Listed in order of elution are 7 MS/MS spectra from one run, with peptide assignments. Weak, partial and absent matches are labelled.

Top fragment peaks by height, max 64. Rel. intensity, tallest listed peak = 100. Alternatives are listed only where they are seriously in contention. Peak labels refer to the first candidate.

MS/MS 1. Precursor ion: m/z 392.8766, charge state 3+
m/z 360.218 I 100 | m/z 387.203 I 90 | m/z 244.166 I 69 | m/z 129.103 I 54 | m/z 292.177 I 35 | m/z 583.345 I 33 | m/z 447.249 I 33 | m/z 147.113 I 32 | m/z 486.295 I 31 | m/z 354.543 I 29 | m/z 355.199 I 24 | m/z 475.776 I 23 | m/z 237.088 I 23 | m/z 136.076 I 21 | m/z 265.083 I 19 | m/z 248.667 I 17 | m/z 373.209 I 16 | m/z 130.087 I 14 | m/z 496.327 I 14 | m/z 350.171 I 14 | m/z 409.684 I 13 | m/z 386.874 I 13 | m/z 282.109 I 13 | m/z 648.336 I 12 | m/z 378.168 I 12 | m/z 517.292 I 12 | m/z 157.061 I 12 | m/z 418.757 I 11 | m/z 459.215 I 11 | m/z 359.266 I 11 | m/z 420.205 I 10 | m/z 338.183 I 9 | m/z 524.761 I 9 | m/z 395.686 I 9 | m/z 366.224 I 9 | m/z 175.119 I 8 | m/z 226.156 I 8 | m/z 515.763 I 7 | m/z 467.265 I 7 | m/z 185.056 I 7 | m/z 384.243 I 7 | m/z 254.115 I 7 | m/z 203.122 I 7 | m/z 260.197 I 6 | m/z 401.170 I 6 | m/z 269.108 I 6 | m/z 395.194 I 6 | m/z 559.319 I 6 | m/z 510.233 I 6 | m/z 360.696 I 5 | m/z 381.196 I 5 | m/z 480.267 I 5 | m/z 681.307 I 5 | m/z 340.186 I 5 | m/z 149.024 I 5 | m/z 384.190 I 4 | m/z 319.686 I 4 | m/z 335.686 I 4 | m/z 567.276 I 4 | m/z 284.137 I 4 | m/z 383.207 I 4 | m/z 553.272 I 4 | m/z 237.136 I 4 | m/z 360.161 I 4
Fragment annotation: 129.103 (y1-H2O), 130.087 (y1-NH3), 147.113 (y1), 248.667 (y4++), 260.197 (y2), 338.183 (internal-SLH), 359.266 (y3), 360.218 (prec-H3PO4+++), 360.696 (b7-H3PO4++), 383.207 (b4-H3PO4), 384.243 (y7++), 386.874 (prec-H2O+++), 387.203 (prec-NH3+++), 401.170 (b7-NH3++), 409.684 (b7++), 418.757 (y8-H3PO4++), 459.215 (b8++), 475.776 (y9-H3PO4++), 496.327 (y4), 515.763 (b9++), 524.761 (y9++)
Sequences that fit:
#1 KNS[Phospho]ASLHVLK	55%
#2 KNSAS[Phospho]LHVLK	40%
Localization is not certain.

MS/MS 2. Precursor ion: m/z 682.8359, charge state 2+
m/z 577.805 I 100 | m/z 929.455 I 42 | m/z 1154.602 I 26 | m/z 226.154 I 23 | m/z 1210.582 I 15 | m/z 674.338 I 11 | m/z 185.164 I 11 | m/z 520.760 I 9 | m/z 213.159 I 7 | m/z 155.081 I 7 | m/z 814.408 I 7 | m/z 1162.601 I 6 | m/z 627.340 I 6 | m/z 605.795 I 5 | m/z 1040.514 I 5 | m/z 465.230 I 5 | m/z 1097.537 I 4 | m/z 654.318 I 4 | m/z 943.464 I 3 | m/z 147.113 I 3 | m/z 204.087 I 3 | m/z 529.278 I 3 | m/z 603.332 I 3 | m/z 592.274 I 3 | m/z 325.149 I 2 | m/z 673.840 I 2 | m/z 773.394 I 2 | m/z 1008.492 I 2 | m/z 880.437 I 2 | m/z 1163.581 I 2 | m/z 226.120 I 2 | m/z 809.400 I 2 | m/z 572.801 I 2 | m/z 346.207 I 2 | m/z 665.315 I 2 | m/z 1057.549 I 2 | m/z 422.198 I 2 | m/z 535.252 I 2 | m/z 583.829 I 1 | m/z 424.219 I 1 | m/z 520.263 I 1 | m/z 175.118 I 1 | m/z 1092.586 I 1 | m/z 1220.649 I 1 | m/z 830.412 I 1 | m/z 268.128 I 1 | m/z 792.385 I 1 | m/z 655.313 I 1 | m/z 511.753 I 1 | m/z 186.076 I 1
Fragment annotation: 155.081 (b2), 175.118 (y1), 268.128 (b3), 325.149 (b4), 422.198 (b5), 511.753 (y10-H2O++), 520.760 (y10++), 535.252 (b6), 592.274 (b7), 605.795 (y12++), 654.318 (y13++), 773.394 (y7), 830.412 (y8), 943.464 (y9), 1040.514 (y10), 1097.537 (y11), 1210.582 (y12)
Sequences that fit:
#1 GPP[Oxidation]GPP[Oxidation]GPP[Oxidation]GPSFR	65%

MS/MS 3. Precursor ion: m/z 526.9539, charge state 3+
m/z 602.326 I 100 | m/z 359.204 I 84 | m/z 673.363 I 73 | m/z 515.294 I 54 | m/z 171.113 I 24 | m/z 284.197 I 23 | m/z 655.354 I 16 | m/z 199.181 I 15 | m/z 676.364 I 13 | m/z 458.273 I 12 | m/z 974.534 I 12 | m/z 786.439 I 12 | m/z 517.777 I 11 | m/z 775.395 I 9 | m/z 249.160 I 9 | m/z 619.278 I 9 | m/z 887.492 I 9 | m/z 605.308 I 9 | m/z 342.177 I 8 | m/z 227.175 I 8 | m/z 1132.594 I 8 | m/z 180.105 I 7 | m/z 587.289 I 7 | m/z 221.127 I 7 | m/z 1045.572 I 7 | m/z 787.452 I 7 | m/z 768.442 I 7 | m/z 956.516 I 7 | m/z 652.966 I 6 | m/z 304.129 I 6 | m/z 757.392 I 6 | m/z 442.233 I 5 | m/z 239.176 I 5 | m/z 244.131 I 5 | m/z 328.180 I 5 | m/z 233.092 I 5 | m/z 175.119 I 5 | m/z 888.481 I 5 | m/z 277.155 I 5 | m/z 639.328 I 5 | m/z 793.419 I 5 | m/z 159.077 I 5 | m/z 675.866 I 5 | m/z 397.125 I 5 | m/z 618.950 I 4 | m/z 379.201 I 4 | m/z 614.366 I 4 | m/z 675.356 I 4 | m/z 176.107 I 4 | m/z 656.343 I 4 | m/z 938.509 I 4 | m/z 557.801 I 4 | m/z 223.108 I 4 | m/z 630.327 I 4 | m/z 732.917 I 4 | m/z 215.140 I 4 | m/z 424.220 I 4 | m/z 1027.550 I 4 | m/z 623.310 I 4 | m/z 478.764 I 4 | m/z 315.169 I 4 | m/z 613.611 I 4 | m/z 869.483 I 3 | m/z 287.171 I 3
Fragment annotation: 159.077 (internal-SA), 171.113 (b2), 175.119 (y1), 180.105 (y3++), 199.181 (internal-LI-CO), 215.140 (internal-TL), 221.127 (y4-NH3++), 227.175 (internal-LI), 244.131 (internal-SGV), 249.160 (internal-IY-CO), 277.155 (internal-IY), 284.197 (b3), 315.169 (internal-ASGV), 328.180 (y7-H2O++), 342.177 (y3-NH3), 359.204 (y3), 458.273 (y4), 478.764 (y10-H2O++), 515.294 (y5), 557.801 (y12-H2O++), 602.326 (y6), 639.328 (y13-H2O++), 655.354 (y7-H2O), 656.343 (y7-NH3), 673.363 (y7), 768.442 (y8-H2O), 775.395 (b8-H2O), 786.439 (y8), 869.483 (y9-H2O), 887.492 (y9), 888.481 (b9-H2O), 956.516 (y10-H2O), 974.534 (y10), 1027.550 (y11-H2O), 1045.572 (y11), 1132.594 (y12)
Sequences that fit:
#1 GLIYSASTLASGVPSR	75%

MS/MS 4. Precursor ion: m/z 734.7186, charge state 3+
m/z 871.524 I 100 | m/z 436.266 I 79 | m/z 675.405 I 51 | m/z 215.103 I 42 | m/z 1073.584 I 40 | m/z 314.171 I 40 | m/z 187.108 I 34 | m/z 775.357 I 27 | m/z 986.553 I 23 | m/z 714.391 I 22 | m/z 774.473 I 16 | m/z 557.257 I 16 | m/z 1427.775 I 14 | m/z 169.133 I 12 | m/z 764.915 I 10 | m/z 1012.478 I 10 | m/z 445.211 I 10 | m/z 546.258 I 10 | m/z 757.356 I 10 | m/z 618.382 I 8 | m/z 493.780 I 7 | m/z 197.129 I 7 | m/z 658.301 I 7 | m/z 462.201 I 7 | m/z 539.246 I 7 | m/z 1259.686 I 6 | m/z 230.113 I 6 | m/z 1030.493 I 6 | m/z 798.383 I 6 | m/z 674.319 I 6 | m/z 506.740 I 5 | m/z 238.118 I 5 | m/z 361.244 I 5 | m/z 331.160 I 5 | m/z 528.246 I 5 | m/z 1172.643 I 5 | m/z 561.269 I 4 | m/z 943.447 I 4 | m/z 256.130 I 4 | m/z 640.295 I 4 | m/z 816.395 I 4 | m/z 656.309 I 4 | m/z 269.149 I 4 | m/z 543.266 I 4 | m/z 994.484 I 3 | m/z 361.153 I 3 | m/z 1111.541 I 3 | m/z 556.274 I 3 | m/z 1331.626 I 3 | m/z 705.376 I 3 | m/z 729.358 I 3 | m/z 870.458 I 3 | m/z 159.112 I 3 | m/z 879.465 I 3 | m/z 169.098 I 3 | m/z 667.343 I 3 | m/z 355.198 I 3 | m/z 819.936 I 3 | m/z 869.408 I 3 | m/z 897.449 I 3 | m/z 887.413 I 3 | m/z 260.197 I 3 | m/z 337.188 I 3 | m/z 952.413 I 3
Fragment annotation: 169.098 (internal-PA), 169.133 (internal-PV-CO), 187.108 (a2), 197.129 (internal-PV), 215.103 (b2), 230.113 (internal-TQ), 238.118 (internal-PAS-H2O), 256.130 (internal-PAS), 260.197 (y2), 314.171 (b3), 331.160 (internal-TQT), 355.198 (internal-PASV), 361.153 (internal-MTQ), 361.244 (y3), 436.266 (y9++), 445.211 (b4), 462.201 (internal-MTQT), 493.780 (y10++), 528.246 (b5-H2O), 546.258 (b5), 557.257 (internal-PASVSD), 618.382 (y6), 656.309 (b6-H2O), 674.319 (b6), 675.405 (y7), 714.391 (y15++), 757.356 (b7-H2O), 764.915 (y16++), 774.473 (y8), 819.936 (y17-H2O++), 870.458 (y18-H2O++), 871.524 (y9), 879.465 (y18++), 943.447 (b9), 986.553 (y10), 1012.478 (b10-H2O), 1030.493 (b10), 1073.584 (y11), 1111.541 (b11-H2O), 1172.643 (y12), 1259.686 (y13), 1331.626 (b13), 1427.775 (y15)
Sequences that fit:
#1 DVVMTQTPASVSDPVGGTVTIK	75%

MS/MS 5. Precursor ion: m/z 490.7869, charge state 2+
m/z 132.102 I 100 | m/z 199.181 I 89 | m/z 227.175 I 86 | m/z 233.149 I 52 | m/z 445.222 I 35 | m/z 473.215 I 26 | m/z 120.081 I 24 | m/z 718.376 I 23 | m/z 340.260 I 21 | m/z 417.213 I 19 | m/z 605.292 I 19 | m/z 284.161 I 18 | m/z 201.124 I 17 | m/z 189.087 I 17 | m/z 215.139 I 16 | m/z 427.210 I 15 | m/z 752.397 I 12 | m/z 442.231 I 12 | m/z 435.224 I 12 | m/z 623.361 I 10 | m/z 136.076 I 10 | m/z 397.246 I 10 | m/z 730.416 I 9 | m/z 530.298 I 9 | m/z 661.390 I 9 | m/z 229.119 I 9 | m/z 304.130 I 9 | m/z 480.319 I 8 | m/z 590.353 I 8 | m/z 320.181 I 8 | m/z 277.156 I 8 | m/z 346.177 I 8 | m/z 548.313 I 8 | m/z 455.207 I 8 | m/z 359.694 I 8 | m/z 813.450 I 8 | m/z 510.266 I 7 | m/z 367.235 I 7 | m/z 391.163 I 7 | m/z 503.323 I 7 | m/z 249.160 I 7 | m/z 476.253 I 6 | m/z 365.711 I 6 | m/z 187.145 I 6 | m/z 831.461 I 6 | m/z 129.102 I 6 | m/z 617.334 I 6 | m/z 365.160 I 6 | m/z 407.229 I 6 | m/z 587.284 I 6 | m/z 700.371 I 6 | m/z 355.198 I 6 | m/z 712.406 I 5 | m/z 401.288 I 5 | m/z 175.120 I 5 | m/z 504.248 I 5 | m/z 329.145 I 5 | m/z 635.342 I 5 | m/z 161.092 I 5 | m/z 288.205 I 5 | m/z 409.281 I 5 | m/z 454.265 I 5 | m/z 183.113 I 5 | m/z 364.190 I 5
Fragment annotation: 132.102 (y1), 136.076 (imm(Y)), 161.092 (internal-ST-CO), 189.087 (internal-ST), 199.181 (a2), 215.139 (y2-H2O), 227.175 (b2), 233.149 (y2), 249.160 (internal-IY-CO), 277.156 (internal-IY), 320.181 (y3), 340.260 (b3), 435.224 (internal-IYSA), 503.323 (b4), 590.353 (b5), 661.390 (b6), 730.416 (b7-H2O), 831.461 (b8-H2O)
Sequences that fit:
#1 LLIYSASTL	99%

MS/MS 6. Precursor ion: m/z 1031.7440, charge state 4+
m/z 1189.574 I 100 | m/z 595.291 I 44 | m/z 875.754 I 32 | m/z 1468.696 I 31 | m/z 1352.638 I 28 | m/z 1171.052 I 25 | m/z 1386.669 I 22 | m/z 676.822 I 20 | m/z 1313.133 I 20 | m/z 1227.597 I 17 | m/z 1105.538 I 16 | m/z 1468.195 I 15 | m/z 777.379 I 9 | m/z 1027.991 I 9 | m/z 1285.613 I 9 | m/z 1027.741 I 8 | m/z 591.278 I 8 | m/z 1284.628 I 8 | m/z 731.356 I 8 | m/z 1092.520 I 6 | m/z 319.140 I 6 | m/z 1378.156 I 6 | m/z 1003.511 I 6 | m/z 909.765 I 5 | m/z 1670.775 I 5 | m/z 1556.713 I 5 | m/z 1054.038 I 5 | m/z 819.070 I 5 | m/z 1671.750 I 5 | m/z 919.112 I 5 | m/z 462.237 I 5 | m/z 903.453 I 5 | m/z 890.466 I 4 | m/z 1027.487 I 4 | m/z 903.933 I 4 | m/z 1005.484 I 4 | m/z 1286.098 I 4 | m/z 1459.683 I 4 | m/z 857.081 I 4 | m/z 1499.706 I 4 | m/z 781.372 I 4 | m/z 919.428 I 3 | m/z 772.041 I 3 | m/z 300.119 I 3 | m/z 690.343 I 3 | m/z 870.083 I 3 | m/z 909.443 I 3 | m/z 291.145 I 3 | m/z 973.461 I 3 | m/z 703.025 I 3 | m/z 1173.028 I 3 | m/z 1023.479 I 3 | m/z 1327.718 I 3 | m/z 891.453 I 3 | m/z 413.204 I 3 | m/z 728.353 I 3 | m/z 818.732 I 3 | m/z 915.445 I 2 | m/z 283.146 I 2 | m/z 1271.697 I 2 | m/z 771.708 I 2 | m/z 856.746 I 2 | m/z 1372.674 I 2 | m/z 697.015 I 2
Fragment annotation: 300.119 (internal-PSD), 319.140 (internal-NGF), 413.204 (internal-PSDI), 462.237 (y3), 591.278 (y4), 595.291 (y10++), 676.822 (y11++), 690.343 (y5), 703.025 (b19+++), 777.379 (y6), 818.732 (b22+++), 819.070 (b22+++ isotope), 856.746 (b23+++), 857.081 (b23+++ isotope), 875.754 (b24+++), 890.466 (y7), 903.453 (b16++), 1003.511 (b18++), 1005.484 (y8), 1027.487 (prec-NH3++++), 1027.741 (prec-NH3++++ isotope), 1027.991 (prec-NH3++++ 2nd isotope), 1054.038 (b19++), 1092.520 (y9), 1105.538 (b20++), 1171.052 (b21++), 1189.574 (y10), 1227.597 (b22++), 1284.628 (b23++), 1313.133 (b24++), 1352.638 (y11), 1378.156 (b25-NH3++), 1386.669 (b25++), 1459.683 (b26-NH3++), 1468.195 (b26++), 1468.696 (b26++ isotope), 1499.706 (y12), 1556.713 (y13), 1670.775 (y14)
Sequences that fit:
#1 VYTM[Oxidation]GPPREELSSRSVSLTCMINGFYPSDISVEWEK	65%
#2 VYTMGPP[Oxidation]REELSSRSVSLTCMINGFYPSDISVEWEK	10%
#3 VYTMGP[Oxidation]PREELSSRSVSLTCMINGFYPSDISVEWEK	10%
Localization is not certain.

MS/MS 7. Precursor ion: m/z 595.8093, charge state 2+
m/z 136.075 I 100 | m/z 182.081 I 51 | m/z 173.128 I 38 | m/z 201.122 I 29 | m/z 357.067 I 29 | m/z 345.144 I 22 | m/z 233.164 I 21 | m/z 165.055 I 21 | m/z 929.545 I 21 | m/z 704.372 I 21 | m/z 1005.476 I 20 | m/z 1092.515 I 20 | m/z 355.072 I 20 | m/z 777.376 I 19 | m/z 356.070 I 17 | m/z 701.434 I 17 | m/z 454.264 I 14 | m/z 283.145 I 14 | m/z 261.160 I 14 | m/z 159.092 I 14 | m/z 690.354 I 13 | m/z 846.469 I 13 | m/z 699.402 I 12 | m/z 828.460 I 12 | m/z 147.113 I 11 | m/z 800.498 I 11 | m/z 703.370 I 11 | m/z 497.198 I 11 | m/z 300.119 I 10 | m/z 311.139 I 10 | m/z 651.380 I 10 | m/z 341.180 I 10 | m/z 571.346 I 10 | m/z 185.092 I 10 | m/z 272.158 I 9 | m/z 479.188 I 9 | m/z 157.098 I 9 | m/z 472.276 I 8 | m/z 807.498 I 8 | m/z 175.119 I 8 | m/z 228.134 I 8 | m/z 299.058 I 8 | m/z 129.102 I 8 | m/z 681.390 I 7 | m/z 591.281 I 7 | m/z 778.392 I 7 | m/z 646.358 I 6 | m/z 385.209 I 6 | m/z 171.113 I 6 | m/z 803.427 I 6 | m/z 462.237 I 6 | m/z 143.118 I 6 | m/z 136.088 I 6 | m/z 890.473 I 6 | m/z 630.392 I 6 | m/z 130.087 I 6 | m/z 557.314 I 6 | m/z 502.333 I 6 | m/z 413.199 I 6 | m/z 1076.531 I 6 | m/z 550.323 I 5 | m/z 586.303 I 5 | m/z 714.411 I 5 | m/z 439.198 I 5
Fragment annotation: 136.075 (imm(Y)), 173.128 (a2), 182.081 (y1), 201.122 (b2), 272.158 (b3), 341.180 (b4-H2O), 345.144 (y2), 439.198 (internal-QFY), 454.264 (b5-H2O), 472.276 (b5), 571.346 (b6), 681.390 (b7-H2O), 699.402 (b7), 828.460 (b8-H2O), 846.469 (b8)
Sequences that fit:
#1 SLASIVQFYY	99%

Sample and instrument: This sample is of Mus musculus origin. Sample details: strain: C57BL/6N; extract: nuclear lysate immunoprecipitation. Proteins were subjected to digestion with trypsin. Instrument and fragmentation method: Orbitrap Exploris 480, HCD.